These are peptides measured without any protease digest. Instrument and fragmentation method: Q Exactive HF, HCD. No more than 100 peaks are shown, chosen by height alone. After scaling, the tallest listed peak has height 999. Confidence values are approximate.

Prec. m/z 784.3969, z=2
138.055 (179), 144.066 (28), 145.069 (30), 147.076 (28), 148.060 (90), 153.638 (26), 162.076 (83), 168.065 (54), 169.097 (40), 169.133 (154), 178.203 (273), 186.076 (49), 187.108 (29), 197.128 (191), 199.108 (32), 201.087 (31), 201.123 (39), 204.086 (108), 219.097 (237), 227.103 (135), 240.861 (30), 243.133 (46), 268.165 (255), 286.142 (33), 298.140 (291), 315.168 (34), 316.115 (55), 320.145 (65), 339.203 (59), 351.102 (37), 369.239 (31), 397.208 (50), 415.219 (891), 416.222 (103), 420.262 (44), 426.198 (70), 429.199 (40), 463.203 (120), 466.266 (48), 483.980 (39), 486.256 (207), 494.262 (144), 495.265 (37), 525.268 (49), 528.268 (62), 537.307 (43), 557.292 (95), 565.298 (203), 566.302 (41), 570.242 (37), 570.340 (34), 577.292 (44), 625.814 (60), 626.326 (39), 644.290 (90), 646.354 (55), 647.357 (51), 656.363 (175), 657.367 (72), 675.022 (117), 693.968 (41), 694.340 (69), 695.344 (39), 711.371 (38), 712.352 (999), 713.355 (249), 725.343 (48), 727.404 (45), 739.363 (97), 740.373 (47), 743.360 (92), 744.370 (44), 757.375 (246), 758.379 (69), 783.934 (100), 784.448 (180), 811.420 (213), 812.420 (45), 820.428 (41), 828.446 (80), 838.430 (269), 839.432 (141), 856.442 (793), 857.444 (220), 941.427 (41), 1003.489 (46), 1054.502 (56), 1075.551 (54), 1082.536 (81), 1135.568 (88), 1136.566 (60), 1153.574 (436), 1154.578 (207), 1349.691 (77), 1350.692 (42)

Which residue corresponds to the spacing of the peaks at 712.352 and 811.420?
The two peaks differ by 99.068; this matches valine (V), residue mass 99.068.

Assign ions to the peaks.
y1	148.060
y2	219.097
y4	415.219
y5	486.256
y7	712.352
y8	811.420
b2	201.087
b6	644.290
b7	757.375
b8	856.442
b10	1082.536
b11	1153.574
b11++	577.292
b12++	625.814
b13	1349.691
y4-H2O	397.208
y7-H2O	694.340
b4-H2O	426.198
b7-H2O	739.363
b8-H2O	838.430
b11-H2O	1135.568
a8	828.446
int AP	169.097
int VP-CO	169.133
int VP	197.128
int PE-CO	199.108
int PE	227.103
int EI	243.133
int APV	268.165
int PEA	298.140
int AKD	315.168
int DAE	316.115
int APVA	339.203
int DAEI	429.199
int PEAPV	494.262
int PEAPVA	565.298
y4 isotope	416.222
int PEAPV isotope	495.265
int PEAPVA isotope	566.302
y7-H2O isotope	695.344
y7 isotope	713.355
b7-H2O isotope	740.373
b7 isotope	758.379
y8 isotope	812.420
b8-H2O isotope	839.432
b8 isotope	857.444
b11-H2O isotope	1136.566
b11 isotope	1154.578
b13 isotope	1350.692

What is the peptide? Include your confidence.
{"EAKDAEIVPEAPVAE": "99%"}

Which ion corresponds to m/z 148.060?
Assignment for m/z 148.060: y1, i.e. the last residue (E), charge 1+.

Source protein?
Uncharacterized protein (LOC112274277, A0A2K1IR35), residues 2248 to 2262.

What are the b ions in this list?
b2, b6, b7, b8, b10, b11, b12 and b13.

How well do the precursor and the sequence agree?
Theory gives m/z 784.3961; the error is then +1.0 ppm.